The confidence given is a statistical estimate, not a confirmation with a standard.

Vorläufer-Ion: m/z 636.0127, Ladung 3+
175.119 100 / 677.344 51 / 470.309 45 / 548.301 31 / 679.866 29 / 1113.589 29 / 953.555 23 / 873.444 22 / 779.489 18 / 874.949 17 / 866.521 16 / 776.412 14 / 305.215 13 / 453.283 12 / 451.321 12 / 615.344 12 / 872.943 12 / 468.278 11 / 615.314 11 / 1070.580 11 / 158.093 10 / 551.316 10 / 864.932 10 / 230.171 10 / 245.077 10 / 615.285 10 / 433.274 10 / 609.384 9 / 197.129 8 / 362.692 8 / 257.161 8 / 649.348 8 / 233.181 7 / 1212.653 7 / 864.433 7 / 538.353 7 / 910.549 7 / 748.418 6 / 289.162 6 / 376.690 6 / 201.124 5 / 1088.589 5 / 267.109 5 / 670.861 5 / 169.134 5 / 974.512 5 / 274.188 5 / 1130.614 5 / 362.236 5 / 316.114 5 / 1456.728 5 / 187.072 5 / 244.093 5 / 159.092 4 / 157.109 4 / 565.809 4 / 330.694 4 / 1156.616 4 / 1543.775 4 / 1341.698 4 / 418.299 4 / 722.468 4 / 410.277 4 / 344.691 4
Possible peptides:
- (tmtpro)-GADEVC(cam)SSGLRPVVR, probability 99%
Elemental formula: C73[13C]7H137N23[15N]2O26S
Calculated mass: 1905.0063 Da
Mass error: +5.2 ppm
Matched intensity: 69%
Cleavages seen: 8 of 14
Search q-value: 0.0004
Source protein: Dual E2 ubiquitin-conjugating enzyme/E3 ubiquitin-protein ligase BIRC6 (Birc6, A0A0G2JZ53)
Residues: 1305-1319
Precursor neutral mass: 1905.016 Da
Order taken from the database: C6-R11, P12-V13
Annotated peaks: y1+ = 175.119, b4+ = 677.344, y4+ = 470.309, b3+ = 548.301, y12++ = 679.866, y10-NH3+ = 1113.589, y9-NH3+ = 953.555, y7-NH3+ = 779.489, y8-NH3+ = 866.521, b5+ = 776.412, intact tag = 305.215, y4-NH3+ = 453.283, y11++ = 615.344, y1-NH3+ = 158.093, int. DE = 245.077, b2+ = 433.274, y5-NH3+ = 609.384, int. PV = 197.129, y2-NH3+ = 257.161, a4+ = 649.348, y11-NH3+ = 1212.653, a5+ = 748.418, y12-H2O++ = 670.861, int. PV-CO = 169.134, y2+ = 274.188, y10+ = 1130.614, b1+ = 362.236, int. ADE = 316.114, y13-NH3+ = 1456.728, int. AD = 187.072, y1-H2O+ = 157.109, y10++ = 565.809, y12-NH3+ = 1341.698, y6-NH3+ = 722.468

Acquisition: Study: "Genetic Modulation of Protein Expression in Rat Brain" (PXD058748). Sample species: Rattus norvegicus. The sample: material: whole brain. The protein sample was treated with trypsin for digestion. Fragmentation was carried out by HCD, with Orbitrap Fusion as the instrument.